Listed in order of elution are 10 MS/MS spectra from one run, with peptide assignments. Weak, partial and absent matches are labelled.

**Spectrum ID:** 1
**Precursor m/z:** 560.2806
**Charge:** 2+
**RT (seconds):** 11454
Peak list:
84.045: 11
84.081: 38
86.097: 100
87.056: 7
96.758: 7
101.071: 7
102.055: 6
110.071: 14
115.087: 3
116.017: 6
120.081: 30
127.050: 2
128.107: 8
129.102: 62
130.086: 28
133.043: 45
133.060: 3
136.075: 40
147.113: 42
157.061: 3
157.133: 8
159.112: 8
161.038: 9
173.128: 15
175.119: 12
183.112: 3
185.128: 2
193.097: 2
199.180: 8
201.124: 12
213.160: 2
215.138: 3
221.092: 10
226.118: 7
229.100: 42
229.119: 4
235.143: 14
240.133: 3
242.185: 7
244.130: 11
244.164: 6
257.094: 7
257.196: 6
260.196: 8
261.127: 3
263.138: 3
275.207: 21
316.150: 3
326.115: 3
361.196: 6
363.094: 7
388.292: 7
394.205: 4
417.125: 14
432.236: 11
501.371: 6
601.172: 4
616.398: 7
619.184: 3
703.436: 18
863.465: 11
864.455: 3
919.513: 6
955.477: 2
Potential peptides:
#1 C(pyrocam)IC(cam)SDLLKK | favoured
Fragment matches: y1 at 147.113; y2 at 275.207; y3 at 388.292; y4 at 501.371; y5 at 616.398; y6 at 703.436; y7 at 863.465; y7 2+ at 432.236; b2 at 257.094; b3 at 417.125; b5 at 619.184; y1-H2O at 129.102; y1-NH3 at 130.086; y2-H2O at 257.196; b5-H2O at 601.172; a1 at 116.017; a2 at 229.100; internal-DL-CO at 201.124; internal-DL at 229.119; internal-LK at 242.185; internal-SDL at 316.150; internal-C(cam)SD at 363.094; immonium K-NH3 at 84.081; immonium L/I at 86.097; immonium C(cam) at 133.043

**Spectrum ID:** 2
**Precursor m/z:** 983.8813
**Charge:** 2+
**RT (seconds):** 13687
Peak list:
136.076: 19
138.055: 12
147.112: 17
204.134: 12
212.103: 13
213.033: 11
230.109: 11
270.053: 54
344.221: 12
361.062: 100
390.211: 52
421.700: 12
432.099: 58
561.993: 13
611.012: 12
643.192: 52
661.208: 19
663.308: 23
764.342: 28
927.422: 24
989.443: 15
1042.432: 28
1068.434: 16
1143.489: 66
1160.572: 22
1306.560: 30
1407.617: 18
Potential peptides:
#1 C(pyrocam)C(cam)GAQTYTDYTGSEWGK | favoured
Fragment matches: y1 at 147.112; y2 at 204.134; y3 at 390.211; y6 at 663.308; y8 at 927.422; y9 at 1042.432; y10 at 1143.489; y11 at 1306.560; y12 at 1407.617; b3 at 361.062; b4 at 432.099; b6 at 661.208; b6-H2O at 643.192; immonium Y at 136.076

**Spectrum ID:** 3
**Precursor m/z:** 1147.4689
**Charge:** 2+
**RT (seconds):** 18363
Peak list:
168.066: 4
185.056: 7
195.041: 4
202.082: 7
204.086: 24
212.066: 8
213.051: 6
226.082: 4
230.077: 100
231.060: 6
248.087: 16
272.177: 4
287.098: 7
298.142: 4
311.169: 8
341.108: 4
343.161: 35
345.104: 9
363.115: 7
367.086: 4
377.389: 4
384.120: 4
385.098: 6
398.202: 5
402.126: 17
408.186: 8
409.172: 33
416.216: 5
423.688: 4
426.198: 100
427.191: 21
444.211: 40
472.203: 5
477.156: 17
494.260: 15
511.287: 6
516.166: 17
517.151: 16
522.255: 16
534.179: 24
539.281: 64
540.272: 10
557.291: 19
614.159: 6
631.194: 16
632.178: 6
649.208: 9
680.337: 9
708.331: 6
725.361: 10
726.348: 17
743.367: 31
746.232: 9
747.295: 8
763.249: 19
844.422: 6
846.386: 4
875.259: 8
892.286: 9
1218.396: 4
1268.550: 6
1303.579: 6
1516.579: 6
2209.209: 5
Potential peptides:
#1 DNLTLWTTDNEVENDGNN(deam)DN | probable
#2 DNLTLWTTDNEVENDGN(deam)NDN | outside chance
Same sequence; the site is what is uncertain.
Molecular formula: C92H136N26O43
Monoisotopic mass: 2292.9255 Da
Error: -1.0 ppm
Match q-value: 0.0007
Order taken from the database: D1-N2, T8-E11, D19-N20
Fragment matches for the leading candidate: y2 at 248.087; y3 at 363.115; y4 at 477.156; y5 at 534.179; y6 at 649.208; y7 at 763.249; y8 at 892.286; b2 at 230.077; b3 at 343.161; b4 at 444.211; b5 at 557.291; b6 at 743.367; b7 at 844.422; b11 at 1303.579; y2-NH3 at 231.060; y3-H2O at 345.104; y5-H2O at 516.166; y5-NH3 at 517.151; y6-H2O at 631.194; y6-NH3 at 632.178; y7-NH3 at 746.232; y8-NH3 at 875.259; b2-H2O at 212.066; b2-NH3 at 213.051; b4-H2O at 426.198; b5-H2O at 539.281; b5-NH3 at 540.272; b6-H2O at 725.361; b6-NH3 at 726.348; a2 at 202.082; a4 at 416.216; internal-NDG at 287.098; internal-DGNN(deam) at 402.126; internal-NEVE at 472.203

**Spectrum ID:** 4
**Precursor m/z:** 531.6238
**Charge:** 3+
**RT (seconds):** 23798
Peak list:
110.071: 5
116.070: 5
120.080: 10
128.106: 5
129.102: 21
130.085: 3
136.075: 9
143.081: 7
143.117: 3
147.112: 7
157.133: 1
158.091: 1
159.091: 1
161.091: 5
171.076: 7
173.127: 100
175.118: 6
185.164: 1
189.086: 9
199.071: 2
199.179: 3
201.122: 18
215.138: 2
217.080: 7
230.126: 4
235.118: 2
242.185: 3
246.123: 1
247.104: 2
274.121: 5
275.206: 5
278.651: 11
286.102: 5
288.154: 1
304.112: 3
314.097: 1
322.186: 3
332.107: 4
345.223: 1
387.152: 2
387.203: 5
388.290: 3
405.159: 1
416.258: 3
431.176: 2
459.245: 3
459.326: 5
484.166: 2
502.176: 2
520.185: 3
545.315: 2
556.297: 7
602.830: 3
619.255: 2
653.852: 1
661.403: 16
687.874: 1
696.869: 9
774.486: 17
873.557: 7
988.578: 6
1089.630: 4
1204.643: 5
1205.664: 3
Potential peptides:
#1 SLSTDTDVIMAALKK | secure
Molecular formula: C68H121N17O24S
Monoisotopic mass: 1591.8491 Da
Error: +0.3 ppm
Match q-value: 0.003
Order taken from the database: S1-L2, M10-A11
Fragment matches: y1 at 147.112; y2 at 275.206; y3 at 388.290; y4 at 459.326; y6 at 661.403; y7 at 774.486; y8 at 873.557; y9 at 988.578; y10 at 1089.630; y10 2+ at 545.315; y11 at 1204.643; y11 2+ at 602.830; y13 2+ at 696.869; b2 at 201.122; b3 at 288.154; y1-H2O at 129.102; y1-NH3 at 130.085; a2 at 173.127; internal-AA at 143.081; internal-ST-CO at 161.091; internal-ST-H2O at 171.076; internal-ST at 189.086; internal-TD-H2O at 199.071; internal-TD at 217.080; internal-LK at 242.185; internal-MAA at 274.121; internal-STD-H2O at 286.102; internal-STD at 304.112; internal-DTD-H2O at 314.097; internal-DTD at 332.107; internal-IMAA at 387.203; internal-STDT at 405.159; internal-DTDV at 431.176

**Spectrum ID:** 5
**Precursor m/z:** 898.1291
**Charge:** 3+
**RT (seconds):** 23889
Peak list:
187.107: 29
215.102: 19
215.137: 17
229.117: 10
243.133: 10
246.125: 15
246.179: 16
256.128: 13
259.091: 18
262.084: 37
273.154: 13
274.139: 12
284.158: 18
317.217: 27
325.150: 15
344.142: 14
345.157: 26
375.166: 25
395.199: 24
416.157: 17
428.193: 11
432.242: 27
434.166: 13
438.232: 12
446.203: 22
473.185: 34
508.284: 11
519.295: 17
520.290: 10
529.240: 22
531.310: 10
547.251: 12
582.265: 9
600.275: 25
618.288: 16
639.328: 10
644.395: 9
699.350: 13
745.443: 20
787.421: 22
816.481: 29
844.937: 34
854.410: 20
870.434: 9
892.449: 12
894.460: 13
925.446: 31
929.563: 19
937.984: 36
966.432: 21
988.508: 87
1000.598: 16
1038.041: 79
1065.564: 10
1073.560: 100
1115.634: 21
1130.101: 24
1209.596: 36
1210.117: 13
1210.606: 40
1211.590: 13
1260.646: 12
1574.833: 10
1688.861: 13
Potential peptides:
#1 TATC(cam)LAVTSVNSEDKN(deam)ALATLVDAVK | probable
#2 TATC(cam)LAVTSVN(deam)SEDKNALATLVDAVK | outside chance
Same sequence; the site is what is uncertain.
Molecular formula: C113H194N30O43S
Monoisotopic mass: 2691.3637 Da
Error: +0.7 ppm
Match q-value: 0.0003
Order taken from the database: T1-A2, S12-K15, V25-K26
Fragment matches for the leading candidate: y2 at 246.179; y3 at 317.217; y4 at 432.242; y5 at 531.310; y6 at 644.395; y7 at 745.443; y8 at 816.481; y9 at 929.563; y10 at 1000.598; y11 at 1115.634; y15 at 1574.833; y16 at 1688.861; y16 2+ at 844.937; y17 2+ at 894.460; y18 2+ at 937.984; y19 2+ at 988.508; y20 2+ at 1038.041; y21 2+ at 1073.560; y22 2+ at 1130.101; y23 2+ at 1210.117; y24 2+ at 1260.646; b3 at 274.139; b4 at 434.166; b5 at 547.251; b6 at 618.288; b3-H2O at 256.128; b4-H2O at 416.157; b5-H2O at 529.240; b6-H2O at 600.275; b7-H2O at 699.350; precursor-NH3 3+ at 892.449; internal-SV at 187.107; internal-VD at 215.102; internal-TL at 215.137; internal-TC(cam) at 262.084; internal-C(cam)LA at 345.157; internal-TC(cam)L at 375.166; internal-ATC(cam)L at 446.203

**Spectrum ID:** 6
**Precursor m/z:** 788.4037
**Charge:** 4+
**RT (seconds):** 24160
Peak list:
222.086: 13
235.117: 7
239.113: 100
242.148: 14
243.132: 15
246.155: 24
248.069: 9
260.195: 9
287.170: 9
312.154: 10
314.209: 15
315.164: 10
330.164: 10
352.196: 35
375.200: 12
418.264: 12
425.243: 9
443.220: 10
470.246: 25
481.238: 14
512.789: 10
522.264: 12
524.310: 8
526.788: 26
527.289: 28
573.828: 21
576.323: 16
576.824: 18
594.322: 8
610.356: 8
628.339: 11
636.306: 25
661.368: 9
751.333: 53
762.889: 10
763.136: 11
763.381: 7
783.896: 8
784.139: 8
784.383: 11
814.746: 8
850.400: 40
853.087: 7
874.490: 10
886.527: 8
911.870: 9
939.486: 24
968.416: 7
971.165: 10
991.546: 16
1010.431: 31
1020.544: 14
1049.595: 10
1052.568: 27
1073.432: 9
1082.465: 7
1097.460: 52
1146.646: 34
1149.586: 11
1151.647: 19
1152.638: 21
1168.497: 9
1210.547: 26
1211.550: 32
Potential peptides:
#1 THLELDNC(cam)ANPHC(cam)ITVKPYNQILTGIK selected as M+1 | probable
Molecular formula: C137H221N39O42S2
Monoisotopic mass: 3148.5798 Da
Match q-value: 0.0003
Order taken from the database: D6-N10, P11-H12, C13-K17, N20-L23, T24-G25, I26-K27
Fragment matches: y2 at 260.195; y4 at 418.264; y8 at 886.527; y9 at 1049.595; y10 at 1146.646; y10 2+ at 573.828; y15 2+ at 874.490; y17 2+ at 991.546; y17 3+ at 661.368; y25 3+ at 971.165; y26 4+ at 762.889; b2 at 239.113; b3 at 352.196; b4 at 481.238; b5 at 594.322; b10 at 1168.497; y6-NH3 2+ at 314.209; precursor-NH3 4+ at 783.896; y26 4+ isotope at 763.136; y26 4+ 2nd isotope at 763.381

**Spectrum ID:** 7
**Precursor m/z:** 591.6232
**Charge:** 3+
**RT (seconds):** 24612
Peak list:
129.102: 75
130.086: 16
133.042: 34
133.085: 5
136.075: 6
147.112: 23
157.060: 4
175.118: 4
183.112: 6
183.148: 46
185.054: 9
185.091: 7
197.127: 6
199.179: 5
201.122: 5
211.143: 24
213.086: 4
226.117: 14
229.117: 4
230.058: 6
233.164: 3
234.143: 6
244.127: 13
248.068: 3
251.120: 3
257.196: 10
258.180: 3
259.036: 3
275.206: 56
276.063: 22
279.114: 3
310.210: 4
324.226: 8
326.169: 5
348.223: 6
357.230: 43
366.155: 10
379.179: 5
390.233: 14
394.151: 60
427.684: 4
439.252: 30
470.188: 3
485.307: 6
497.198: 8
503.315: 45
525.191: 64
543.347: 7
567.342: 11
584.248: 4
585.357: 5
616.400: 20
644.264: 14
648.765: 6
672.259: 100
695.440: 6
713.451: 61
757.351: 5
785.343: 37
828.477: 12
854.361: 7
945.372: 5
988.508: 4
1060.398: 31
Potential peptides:
#1 C(pyrocam)LHMFLC(cam)DPILDKK | favoured
Fragment matches: y1 at 147.112; y2 at 275.206; y3 at 390.233; y4 at 503.315; y5 at 616.400; y6 at 713.451; y6 2+ at 357.230; y7 at 828.477; y8 at 988.508; b3 at 394.151; b4 at 525.191; b5 at 672.259; b6 at 785.343; b7 at 945.372; b8 at 1060.398; y1-H2O at 129.102; y1-NH3 at 130.086; y2-H2O at 257.196; y2-NH3 at 258.180; y4-H2O at 485.307; y6-H2O at 695.440; y6-H2O 2+ at 348.223; a3 at 366.155; a4 at 497.198; a5 at 644.264; a6 at 757.351; internal-PI-CO at 183.148; internal-DP-CO at 185.091; internal-LD-CO at 201.122; internal-PI at 211.143; internal-DP at 213.086; internal-LD at 229.117; internal-DK at 244.127; internal-C(cam)D-CO at 248.068; internal-MF-CO at 251.120; internal-C(cam)D at 276.063; internal-MF at 279.114; internal-PIL at 324.226; internal-DPI at 326.169; internal-DPIL at 439.252; immonium C(cam) at 133.042

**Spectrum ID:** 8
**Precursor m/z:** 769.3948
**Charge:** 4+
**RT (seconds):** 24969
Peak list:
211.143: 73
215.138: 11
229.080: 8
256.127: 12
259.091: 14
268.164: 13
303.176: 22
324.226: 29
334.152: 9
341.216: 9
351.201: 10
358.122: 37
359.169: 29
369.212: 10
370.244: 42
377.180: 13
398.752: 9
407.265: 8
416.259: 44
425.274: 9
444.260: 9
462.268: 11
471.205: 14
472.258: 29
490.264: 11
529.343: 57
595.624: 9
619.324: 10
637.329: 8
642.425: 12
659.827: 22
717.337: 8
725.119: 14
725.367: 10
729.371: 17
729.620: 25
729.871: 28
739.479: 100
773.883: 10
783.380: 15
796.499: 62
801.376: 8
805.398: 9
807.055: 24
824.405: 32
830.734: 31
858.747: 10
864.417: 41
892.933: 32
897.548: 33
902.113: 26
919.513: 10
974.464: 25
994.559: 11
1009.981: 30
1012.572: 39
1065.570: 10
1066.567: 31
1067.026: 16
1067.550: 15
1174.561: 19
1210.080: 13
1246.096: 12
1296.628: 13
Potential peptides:
#1 SAPLLTAASELAYHTIDC(cam)SALNAEELRR selected as M+2 | probable
Molecular formula: C131H214N38O45S
Monoisotopic mass: 3071.5346 Da
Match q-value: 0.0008
Order taken from the database: S1-A2, S9-L11, C18-R28
Fragment matches: y11 2+ at 659.827; y12 2+ at 717.337; y13 2+ at 773.883; y14 2+ at 824.405; y15 2+ at 892.933; y15 3+ at 595.624; y16 2+ at 974.464; y17 2+ at 1009.981; y20 2+ at 1174.561; y20 3+ at 783.380; y21 2+ at 1210.080; y21 3+ at 807.055; y22 3+ at 830.734; y23 3+ at 864.417; y24 3+ at 902.113; y26 4+ at 729.371; b3 at 256.127; b4 at 369.212; b4-H2O at 351.201; a4 at 341.216; internal-PLL at 324.226; internal-PLLT at 425.274; y26 4+ isotope at 729.620; y26 4+ 2nd isotope at 729.871

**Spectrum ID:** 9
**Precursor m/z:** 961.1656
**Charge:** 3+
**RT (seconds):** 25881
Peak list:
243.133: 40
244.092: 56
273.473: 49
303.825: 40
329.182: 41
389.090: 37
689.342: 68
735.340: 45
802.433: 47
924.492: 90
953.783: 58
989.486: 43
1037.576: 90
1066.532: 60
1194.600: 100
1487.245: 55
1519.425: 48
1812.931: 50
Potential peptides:
#1 QLSILEIAFSVADGEIGATYLDQDAIK selected as M+1 | uncertain
Fragment matches: y6 at 689.342; y7 at 802.433; y9 at 1066.532; y11 at 1194.600; b3 at 329.182; internal-ADG at 244.092

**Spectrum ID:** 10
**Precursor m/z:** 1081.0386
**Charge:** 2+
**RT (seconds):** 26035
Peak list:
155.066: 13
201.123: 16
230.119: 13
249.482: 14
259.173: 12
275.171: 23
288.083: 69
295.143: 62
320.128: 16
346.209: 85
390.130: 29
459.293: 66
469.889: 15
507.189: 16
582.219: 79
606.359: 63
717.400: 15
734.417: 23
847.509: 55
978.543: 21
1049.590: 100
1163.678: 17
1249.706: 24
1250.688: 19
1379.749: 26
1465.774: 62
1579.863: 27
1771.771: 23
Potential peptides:
#1 DGDFFLSESIAMIQFLAQK selected as M+1 | secure
Molecular formula: C99H150N22O30S
Monoisotopic mass: 2159.0609 Da
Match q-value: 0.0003
Order taken from the database: D1-D3, S7-E8, S9-I10, Q18-K19
Fragment matches: y2 at 275.171; y3 at 346.209; y4 at 459.293; y5 at 606.359; y6 at 734.417; y7 at 847.509; y8 at 978.543; y9 at 1049.590; y11 at 1249.706; y13 at 1465.774; b3 at 288.083; b5 at 582.219; y6-NH3 at 717.400; internal-LS at 201.123; internal-FF at 295.143

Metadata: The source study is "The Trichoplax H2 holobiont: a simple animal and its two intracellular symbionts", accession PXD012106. Taxon: Trichoplax sp. H2. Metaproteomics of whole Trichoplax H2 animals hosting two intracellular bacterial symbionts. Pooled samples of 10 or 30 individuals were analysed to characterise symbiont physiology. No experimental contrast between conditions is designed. Sample details: material: whole animals. Proteins were cut into peptides with trypsin. Acquired on Q Exactive with HCD.